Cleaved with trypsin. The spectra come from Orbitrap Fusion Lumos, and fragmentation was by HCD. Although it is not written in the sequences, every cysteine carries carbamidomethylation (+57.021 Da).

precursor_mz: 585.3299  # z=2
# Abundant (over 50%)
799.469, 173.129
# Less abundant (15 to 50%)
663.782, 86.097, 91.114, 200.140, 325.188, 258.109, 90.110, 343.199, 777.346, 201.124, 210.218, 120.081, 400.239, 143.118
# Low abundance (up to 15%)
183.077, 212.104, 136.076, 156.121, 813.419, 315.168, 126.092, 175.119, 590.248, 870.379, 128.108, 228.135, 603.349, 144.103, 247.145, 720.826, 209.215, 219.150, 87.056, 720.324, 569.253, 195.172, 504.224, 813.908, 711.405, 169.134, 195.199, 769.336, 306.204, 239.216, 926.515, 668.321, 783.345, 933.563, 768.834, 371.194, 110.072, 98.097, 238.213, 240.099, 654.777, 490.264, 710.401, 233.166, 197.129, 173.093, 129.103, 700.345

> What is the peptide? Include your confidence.
  EAGIPVILSDR: very high

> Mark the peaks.
y7 at 799.47 | imm(L/I) at 86.10 | b3 at 258.11 | y6-NH3++ at 343.20 | y7++ at 400.24 | b2-H2O at 183.08 | y1 at 175.12 | y5 at 603.35 | b4 at 371.19 | b3-H2O at 240.10 | y4 at 490.26 | a2 at 173.09

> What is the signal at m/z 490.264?
Ion: y4. m/z: 490.264. Corresponds to the last 4 residues (LSDR), charge 1+.